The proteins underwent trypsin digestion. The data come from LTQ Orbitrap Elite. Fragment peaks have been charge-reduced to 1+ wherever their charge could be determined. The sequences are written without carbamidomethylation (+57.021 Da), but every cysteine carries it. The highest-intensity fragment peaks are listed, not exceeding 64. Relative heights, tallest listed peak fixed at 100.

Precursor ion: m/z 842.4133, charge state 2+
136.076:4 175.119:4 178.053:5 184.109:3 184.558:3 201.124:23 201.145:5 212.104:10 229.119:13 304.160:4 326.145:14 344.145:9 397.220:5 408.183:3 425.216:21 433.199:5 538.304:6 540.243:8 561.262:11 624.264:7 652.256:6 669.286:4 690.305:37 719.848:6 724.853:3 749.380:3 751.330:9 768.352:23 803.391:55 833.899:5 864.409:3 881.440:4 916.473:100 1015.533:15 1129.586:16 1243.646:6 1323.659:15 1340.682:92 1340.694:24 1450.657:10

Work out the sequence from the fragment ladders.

From precursor m/z 842.4133 and charge 2+, the neutral mass comes to 1682.812 Da.

In the y series, reading runs from the C-terminus and begins at water plus a proton (19.018):
y1 175.119: +156.101 = R
y2 304.160: +129.041 = E
y3 433.199: +129.039 = E
y4 561.262: +128.063 = Q
y5 690.305: +129.043 = E
y6 803.391: +113.086 = L/I
y7 916.473: +113.082 = L/I
y8 1015.533: +99.060 = V
y9 1129.586: +114.053 = N
y11 1340.682: +211.096 = a mass that would fit N + P
Beyond the last y ion, up to the whole peptide (MH+): 343.14 = a gap, left open

b ladder as read from the N-terminus, with a proton (1.007) as the base:
b2 229.119: +228.112 = a mass that would fit D + L/I, or E + V, or M + P
b3 344.145: +115.026 = D
b(n) 669.286: +325.141 = a gap, left open
b(n) 768.352: +99.066 = V
b(n) 881.440: +113.088 = L/I

From these steps alone: [228.112]D[211.096]NVLLEQEER. Each L may be isoleucine.

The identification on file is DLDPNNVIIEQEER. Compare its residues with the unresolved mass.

228.112 = DL (calculated 228.111)
211.096 = PN (calculated 211.096)
Total: 1682.811 Da calculated, 1682.812 Da from the precursor.

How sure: firm
Interpreted peaks:
- y1, 175.119
- y2, 304.160
- y3, 433.199
- y4, 561.262
- y5, 690.305
- y6, 803.391
- y7, 916.473
- y8, 1015.533
- y9, 1129.586
- y11, 1340.682
- b2, 229.119
- b3, 344.145
- b6, 669.286
- b7, 768.352
- b8, 881.440
- y11-NH3, 1323.659
- y12-NH3^2, 719.848
- b6-NH3, 652.256
- b7-NH3, 751.330
- b8-NH3, 864.409
- a2, 201.124
- parent-NH3^2, 833.899
- int(PN-CO), 184.109
- int(PN), 212.104
- int(PNN), 326.145
- int(PNNV), 425.216